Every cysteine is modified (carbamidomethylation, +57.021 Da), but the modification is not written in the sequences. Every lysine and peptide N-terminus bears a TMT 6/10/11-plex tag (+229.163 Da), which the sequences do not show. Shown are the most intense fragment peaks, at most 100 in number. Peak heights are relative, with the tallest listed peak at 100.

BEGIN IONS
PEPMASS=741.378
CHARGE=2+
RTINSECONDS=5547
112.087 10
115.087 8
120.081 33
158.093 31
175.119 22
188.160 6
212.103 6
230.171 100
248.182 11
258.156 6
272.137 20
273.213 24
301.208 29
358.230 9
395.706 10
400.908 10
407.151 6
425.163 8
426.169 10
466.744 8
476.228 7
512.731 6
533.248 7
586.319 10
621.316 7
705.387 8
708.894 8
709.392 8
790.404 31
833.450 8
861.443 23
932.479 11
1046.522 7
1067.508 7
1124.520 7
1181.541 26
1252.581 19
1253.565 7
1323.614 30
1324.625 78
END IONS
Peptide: AGGGGGFGAAGGFGGR
Probability: 0.99
Mods: only the fixed ones
Molecular formula: C61[13C]4H97N20[15N]O19
Theoretical neutral mass: 1480.7374 Da
Matched intensity: 63%
Bond coverage: 9 of 15
From protein: Keratin, type II cytoskeletal 2 epidermal (KRT2, P35908)
Measured neutral mass: 1480.741 Da
Order not shown by the fragments: F7-G8, F13-G15
Peak assignments: 175.119 -> y1 +R; 621.316 -> y7; 1067.508 -> y13; 1124.520 -> y14 +G; 1181.541 -> y15 +G; 301.208 -> b1 +A; 358.230 -> b2 +G; 586.319 -> b6; 790.404 -> b8 +FG; 861.443 -> b9 +A; 932.479 -> b10 +A; 1046.522 -> b12 +GG; 158.093 -> y1-17; 272.137 -> y3-17; 476.228 -> y5-17; 533.248 -> y6-17; 273.213 -> a1; 833.450 -> a9; 112.087 -> immonium R-17; 120.081 -> immonium F; 230.171 -> intact tag

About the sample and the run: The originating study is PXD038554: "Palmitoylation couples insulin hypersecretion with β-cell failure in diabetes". Sample source (organism): Mus musculus. Sample details: material: pancreatic islets; extract: acyl-RAC palmitoylated protein enrichment. Protease for the digest: trypsin. Run on Q Exactive HF.